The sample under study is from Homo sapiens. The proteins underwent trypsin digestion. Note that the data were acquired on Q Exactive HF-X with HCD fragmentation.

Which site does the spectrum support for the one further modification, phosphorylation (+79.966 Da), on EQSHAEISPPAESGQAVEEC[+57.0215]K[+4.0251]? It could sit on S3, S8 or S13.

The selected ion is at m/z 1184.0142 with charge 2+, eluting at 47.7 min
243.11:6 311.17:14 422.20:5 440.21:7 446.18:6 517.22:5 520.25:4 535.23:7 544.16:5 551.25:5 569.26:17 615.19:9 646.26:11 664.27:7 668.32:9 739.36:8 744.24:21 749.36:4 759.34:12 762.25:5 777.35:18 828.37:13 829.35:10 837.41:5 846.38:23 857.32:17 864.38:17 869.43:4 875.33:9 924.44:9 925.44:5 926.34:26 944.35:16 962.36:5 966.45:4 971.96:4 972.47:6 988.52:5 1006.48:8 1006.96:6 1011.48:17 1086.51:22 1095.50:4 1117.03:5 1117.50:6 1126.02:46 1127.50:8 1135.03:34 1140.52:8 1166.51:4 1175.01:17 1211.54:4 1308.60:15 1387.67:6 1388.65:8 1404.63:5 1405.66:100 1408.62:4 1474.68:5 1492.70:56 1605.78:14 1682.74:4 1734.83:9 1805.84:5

So it is S3: EQS[+79.9663]HAEISPPAESGQAVEEC[+57.0215]K[+4.0251]. Supporting ion data: y(14) at 1492.70, y(15) at 1605.78 and y(16) at 1734.83. Fit: S3, not S8. There is a fit between y(9) at 1011.48, y(13) at 1405.66 and y(14) at 1492.70 and S3, and none between y(9) at 1011.48, y(13) at 1405.66 and y(14) at 1492.70 and S13.

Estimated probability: 99%
What each peak is: 311.17 is y(2), 440.21 is y(3), 569.26 is y(4), 668.32 is y(5), 739.36 is y(6), 924.44 is y(8), 1011.48 is y(9), 1140.52 is y(10), 1211.54 is y(11), 1308.60 is y(12), 1405.66 is y(13), 1492.70 is y(14), 1605.78 is y(15), 1734.83 is y(16), 1805.84 is y(17), 971.96 is y(18)++, 762.25 is b(6), 875.33 is b(7), 962.36 is b(8), 422.20 is y(3)-H2O, 551.25 is y(4)-H2O, 1387.67 is y(13)-H2O, 1388.65 is y(13)-NH3, 1474.68 is y(14)-H2O, 1006.48 is y(19)-H3PO4++, 544.16 is b(4)-H2O, 535.23 is b(5)-H3PO4, 615.19 is b(5)-H2O, 664.27 is b(6)-H3PO4, 744.24 is b(6)-H2O, 777.35 is b(7)-H3PO4, 857.32 is b(7)-H2O, 864.38 is b(8)-H3PO4, 944.35 is b(8)-H2O, 1135.03 is precursor-H3PO4++, 1175.01 is precursor-H2O++, 972.47 is y(18)++ isotope